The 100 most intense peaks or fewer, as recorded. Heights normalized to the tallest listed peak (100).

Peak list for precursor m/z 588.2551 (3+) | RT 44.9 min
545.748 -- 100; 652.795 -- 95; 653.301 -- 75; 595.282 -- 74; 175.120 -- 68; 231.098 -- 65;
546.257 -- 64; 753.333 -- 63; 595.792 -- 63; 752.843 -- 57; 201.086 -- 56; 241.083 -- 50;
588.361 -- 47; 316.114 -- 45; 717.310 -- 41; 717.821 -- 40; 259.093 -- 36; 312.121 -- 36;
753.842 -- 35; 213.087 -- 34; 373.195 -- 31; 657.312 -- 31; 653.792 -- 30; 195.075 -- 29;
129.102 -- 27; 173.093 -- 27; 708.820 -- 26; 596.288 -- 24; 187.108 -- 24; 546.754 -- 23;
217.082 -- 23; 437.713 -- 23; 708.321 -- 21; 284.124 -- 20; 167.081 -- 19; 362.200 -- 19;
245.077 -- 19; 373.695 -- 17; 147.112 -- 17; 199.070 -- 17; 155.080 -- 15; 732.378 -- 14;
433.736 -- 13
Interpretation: EEAEDVSEEAPMRDR (confidence 0.99)
PTMs: none
Calculated monoisotopic mass: 1761.7476 Da
Mass error: -2.3 ppm
Backbone bonds with an ion: 8 of 14
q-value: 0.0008
Precursor neutral mass: 1761.743 Da
Cleavage: one end was not made by the enzyme
Fragment annotation: 175.120 y1 | 373.195 y6++ | 437.713 y7++ | 545.748 y9++ | 595.282 y10++ | 652.795 y11++ | 717.310 y12++ | 752.843 y13++ | 259.093 b2 | 657.312 y5-NH3 | 708.321 y12-H2O++ | 708.820 y12-NH3++ | 241.083 b2-H2O | 312.121 b3-H2O | 231.098 a2 | 173.093 int(EA-CO) | 187.108 int(VS) | 199.070 int(SE-H2O) | 201.086 int(EA) | 217.082 int(SE) | 245.077 int(ED) | 316.114 int(AED) | 373.695 y6++ isotope | 653.301 y11++ isotope

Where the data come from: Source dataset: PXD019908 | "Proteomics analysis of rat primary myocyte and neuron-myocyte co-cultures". This sample is of Rattus norvegicus origin. Protein digestion was performed with trypsin. MS/MS acquired on Q Exactive.